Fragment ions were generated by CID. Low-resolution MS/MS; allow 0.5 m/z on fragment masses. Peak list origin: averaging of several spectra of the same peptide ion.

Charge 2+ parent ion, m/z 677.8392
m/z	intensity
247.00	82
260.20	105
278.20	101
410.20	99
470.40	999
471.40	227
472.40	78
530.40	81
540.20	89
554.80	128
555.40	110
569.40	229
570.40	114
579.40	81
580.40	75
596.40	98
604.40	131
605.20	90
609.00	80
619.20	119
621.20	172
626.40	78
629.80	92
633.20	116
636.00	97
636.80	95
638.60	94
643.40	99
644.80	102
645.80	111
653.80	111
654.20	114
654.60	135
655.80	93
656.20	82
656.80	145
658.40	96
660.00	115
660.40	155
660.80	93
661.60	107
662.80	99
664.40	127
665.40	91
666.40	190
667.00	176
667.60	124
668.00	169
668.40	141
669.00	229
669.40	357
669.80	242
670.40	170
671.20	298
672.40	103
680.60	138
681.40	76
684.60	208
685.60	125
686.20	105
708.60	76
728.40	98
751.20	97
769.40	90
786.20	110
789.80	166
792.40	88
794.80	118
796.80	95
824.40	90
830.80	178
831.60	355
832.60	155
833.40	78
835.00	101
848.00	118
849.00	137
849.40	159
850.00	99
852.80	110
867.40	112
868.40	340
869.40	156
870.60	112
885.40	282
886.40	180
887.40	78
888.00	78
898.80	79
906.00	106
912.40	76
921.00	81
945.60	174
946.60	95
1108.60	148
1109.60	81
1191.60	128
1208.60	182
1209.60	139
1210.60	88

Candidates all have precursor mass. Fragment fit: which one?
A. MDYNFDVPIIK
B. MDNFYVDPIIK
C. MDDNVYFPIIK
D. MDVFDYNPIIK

MDYNFDVPIIK, listed as A. Count of matched b and y ions: 14 for A, 9 for B, 7 for C and 7 for D.

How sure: 99%
Peaks accounted for: y(2) at 260.20; b(3) at 410.20; y(4) at 470.40; y(4)+i at 471.40; y(5) at 569.40; y(5)+i at 570.40; precursor-H2O^2 at 669.00; y(6) at 684.60; y(7) at 831.60; y(7)+i at 832.60; b(7)-H2O at 867.40; b(7)-NH3 at 868.40; b(7)-NH3+i at 869.40; b(7) at 885.40; b(7)+i at 886.40; y(8) at 945.60; y(8)+i at 946.60; y(9) at 1108.60; y(9)+i at 1109.60; b(10)-NH3 at 1191.60; b(10) at 1208.60; b(10)+i at 1209.60